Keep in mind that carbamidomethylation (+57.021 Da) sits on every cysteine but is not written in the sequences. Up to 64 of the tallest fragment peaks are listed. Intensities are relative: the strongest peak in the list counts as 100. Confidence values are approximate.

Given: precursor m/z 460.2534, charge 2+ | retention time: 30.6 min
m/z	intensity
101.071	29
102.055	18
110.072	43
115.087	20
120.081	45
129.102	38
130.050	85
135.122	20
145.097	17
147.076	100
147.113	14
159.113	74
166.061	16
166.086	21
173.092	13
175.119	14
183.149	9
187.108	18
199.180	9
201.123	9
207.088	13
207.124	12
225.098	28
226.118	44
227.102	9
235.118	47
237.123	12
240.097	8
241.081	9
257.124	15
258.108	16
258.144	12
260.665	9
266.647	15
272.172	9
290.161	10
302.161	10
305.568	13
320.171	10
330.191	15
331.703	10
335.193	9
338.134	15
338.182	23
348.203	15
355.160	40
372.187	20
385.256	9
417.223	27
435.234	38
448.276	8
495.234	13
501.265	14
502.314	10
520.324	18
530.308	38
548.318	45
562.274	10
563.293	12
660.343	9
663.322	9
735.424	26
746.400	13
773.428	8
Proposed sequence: LPHSLPQQ (90%)
Modified residues: none
Formula: C41H66N12O12
Calculated monoisotopic mass: 918.4923 Da
Precursor mass error: -0.1 ppm
Cleavages seen: 4 of 7
Stretches of unproven order: L1-H3, P6-Q7
What each peak is: 101.07 Q immonium; 110.07 H immonium; 130.05 y1-NH3; 147.08 y1; 183.15 a2; 257.12 y2-H2O; 258.11 y2-NH3; 320.17 internal HSL-H2O; 330.19 b3-H2O; 338.18 internal HSL; 348.20 b3; 355.16 y3-NH3; 372.19 y3; 417.22 b4-H2O; 435.23 b4; 520.32 a5; 530.31 b5-H2O; 548.32 b5; 660.34 internal PHSLPQ; 773.43 b7

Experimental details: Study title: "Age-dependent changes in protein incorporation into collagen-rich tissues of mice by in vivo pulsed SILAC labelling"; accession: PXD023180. Species of origin: Mus musculus. Digest: trypsin. Method used for fragmentation: HCD.